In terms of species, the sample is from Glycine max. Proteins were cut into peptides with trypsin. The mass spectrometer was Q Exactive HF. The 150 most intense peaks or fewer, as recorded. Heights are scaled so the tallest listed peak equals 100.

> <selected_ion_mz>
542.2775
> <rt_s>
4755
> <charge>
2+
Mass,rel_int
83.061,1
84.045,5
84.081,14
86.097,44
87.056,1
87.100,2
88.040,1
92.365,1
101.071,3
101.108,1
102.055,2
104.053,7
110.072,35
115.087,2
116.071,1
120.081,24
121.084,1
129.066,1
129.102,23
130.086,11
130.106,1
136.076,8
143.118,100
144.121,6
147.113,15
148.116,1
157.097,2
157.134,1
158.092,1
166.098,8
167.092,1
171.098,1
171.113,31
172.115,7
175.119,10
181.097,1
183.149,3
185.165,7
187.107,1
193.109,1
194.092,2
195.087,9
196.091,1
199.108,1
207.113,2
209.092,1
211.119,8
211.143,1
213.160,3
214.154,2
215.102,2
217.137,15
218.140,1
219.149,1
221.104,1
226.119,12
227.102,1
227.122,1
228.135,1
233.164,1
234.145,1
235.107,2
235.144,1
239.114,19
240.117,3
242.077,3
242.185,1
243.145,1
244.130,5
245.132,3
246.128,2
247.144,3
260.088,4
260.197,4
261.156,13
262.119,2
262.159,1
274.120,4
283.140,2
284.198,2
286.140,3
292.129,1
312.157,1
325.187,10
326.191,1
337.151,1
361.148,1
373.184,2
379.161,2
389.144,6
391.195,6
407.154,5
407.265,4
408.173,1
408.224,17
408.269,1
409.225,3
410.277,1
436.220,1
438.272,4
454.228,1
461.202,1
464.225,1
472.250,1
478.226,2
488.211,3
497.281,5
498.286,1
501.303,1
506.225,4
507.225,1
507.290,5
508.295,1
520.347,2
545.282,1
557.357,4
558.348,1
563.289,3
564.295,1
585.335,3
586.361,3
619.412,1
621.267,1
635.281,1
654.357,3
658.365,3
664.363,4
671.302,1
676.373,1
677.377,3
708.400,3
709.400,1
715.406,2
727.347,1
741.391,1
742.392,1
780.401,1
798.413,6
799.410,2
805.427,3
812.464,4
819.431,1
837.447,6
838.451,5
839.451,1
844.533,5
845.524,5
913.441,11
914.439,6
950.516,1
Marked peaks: 147.113 y1 +K, 261.156 y2 +N, 408.224 y3 +F, 507.290 y4 +V, 654.357 y5 +F, 741.391 y6 +S, 798.413 y7 +G, 913.441 y8 +D, 171.113 b2 +AV, 286.140 b3 +D, 129.102 y1-H2O, 130.086 y1-NH3, 243.145 y2-H2O, 244.130 y2-NH3, 391.195 y3-NH3, 780.401 y7-H2O, 143.118 a2, 242.077 int(DGS-H2O), 260.088 int(DGS), 274.120 int(GSF-H2O), 292.129 int(GSF), 407.154 int(DGSF), 84.081 immonium K-NH3, 87.056 immonium N, 88.040 immonium D, 101.108 immonium K, 120.081 immonium F, 121.084 immonium F isotope, 130.106 y1-H2O isotope, 144.121 a2 isotope, 148.116 y1 isotope, 172.115 b2 isotope, 262.159 y2 isotope, 409.225 y3 isotope, 508.295 y4 isotope, 799.410 y7 isotope, 914.439 y8 isotope
Suggested sequence: AVDGSFVFNK - 0.99
Formula: C50H74N12O15 | Calculated monoisotopic mass: 1082.5397 Da | Mass error: +0.7 ppm | Intensity explained: 46% | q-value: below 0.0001 | Precursor neutral mass: 1082.540 Da | Residues whose order the peaks leave open: A1-V2